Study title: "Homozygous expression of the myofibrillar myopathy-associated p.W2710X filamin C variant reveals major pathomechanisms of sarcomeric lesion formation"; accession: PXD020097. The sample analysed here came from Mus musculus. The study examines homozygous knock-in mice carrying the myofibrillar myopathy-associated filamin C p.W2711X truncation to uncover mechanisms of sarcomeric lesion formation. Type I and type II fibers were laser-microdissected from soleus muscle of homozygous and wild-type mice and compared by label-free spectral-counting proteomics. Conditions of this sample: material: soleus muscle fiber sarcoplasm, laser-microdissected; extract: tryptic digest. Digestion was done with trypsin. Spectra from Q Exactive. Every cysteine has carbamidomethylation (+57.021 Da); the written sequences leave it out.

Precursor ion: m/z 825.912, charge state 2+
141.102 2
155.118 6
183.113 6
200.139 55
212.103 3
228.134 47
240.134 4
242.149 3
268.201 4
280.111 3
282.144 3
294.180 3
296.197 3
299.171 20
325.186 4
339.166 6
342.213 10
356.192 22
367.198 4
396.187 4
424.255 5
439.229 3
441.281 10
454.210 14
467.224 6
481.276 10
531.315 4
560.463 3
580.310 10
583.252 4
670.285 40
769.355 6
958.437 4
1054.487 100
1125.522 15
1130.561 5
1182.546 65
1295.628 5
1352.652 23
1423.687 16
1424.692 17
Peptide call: NIAGLGAPSTVSECFK
Confidence in the match: 99%
Share of listed intensity explained: 82%
Bond coverage: 11 of 15
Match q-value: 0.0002
Observed mass: 1649.809 Da
Stretches of unproven order: N1-I2, P8-T10, F15-K16
Ions assigned: 294.180 = y2+ | 454.210 = y3+ | 583.252 = y4+ | 670.285 = y5+ | 769.355 = y6+ | 1054.487 = y9+ | 1125.522 = y10+ | 1182.546 = y11+ | 1295.628 = y12+ | 1352.652 = y13+ | 1423.687 = y14+ | 228.134 = b2+ | 299.171 = b3+ | 356.192 = b4+ | 282.144 = b3-NH3+ | 339.166 = b4-NH3+ | 580.310 = b7-NH3+ | 200.139 = a2+ | 242.149 = int(IAG) | 1424.692 = y14+ isotope